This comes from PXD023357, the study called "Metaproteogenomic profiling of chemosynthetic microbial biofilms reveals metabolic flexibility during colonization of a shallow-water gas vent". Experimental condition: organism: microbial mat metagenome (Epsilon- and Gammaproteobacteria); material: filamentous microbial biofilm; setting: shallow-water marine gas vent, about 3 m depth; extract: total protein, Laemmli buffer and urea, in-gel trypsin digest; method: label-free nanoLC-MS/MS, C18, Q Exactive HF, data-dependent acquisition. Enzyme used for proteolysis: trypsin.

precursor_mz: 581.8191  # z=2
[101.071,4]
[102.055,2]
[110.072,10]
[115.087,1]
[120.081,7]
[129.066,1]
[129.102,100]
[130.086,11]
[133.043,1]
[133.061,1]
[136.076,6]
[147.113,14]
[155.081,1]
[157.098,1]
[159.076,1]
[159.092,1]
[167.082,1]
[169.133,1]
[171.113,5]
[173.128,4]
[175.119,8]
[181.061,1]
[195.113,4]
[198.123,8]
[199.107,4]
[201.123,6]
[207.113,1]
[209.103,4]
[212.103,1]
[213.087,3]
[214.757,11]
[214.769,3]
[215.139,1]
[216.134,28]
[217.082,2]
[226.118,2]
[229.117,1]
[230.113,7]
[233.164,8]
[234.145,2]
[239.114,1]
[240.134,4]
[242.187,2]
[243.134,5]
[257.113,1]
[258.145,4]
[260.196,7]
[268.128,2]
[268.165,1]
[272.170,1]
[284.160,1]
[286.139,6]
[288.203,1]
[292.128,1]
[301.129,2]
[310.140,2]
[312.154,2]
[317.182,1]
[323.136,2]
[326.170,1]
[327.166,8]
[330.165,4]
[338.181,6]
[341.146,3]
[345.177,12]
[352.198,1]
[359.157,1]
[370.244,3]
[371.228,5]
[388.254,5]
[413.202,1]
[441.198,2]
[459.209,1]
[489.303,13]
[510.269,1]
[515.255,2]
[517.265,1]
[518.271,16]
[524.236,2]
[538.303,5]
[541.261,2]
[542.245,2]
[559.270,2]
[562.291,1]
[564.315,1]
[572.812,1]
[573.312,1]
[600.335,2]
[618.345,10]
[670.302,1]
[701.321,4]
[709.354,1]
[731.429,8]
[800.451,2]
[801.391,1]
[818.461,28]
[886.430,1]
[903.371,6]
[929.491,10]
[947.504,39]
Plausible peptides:
1. SKESLETQLK 0.99
PTMs: none | Chemical formula: C49H87N13O19 | Calculated mass: 1161.6241 Da | Precursor mass error: -0.4 ppm | Measured neutral mass: 1161.624 Da | Order taken from the database: none
Annotated peaks: y1-18 (129.102), y8 (947.504), b2 (216.134), y7 (818.461), y1 (147.113), y4 (489.303), b3 (345.177), y1-17 (130.086), y5 (618.345), y8-18 (929.491), b2-18 (198.123), y6 (731.429), b3-18 (327.166), y2 (260.196), int TQ (230.113), int SL (201.123), int LE (243.134), y9^2+ (538.303), y3-17 (371.228), y3 (388.254), int SL-28 (173.128), imm. Q (101.071), b2-17 (199.107), int KE-18 (240.134), int ESL (330.165), int KE (258.145), int ETQ-18 (341.146), y3-18 (370.244), int ESL-18 (312.154), int ES (217.082), y5-18 (600.335), y2-18 (242.187), imm. E (102.055), y7-18 (800.451), int TQ-18 (212.103), prec-18^2+ iso1 (573.312), int ESLE (459.209), int ETQ (359.157), int LE-28 (215.139), prec-18^2+ (572.812), a3 (317.182)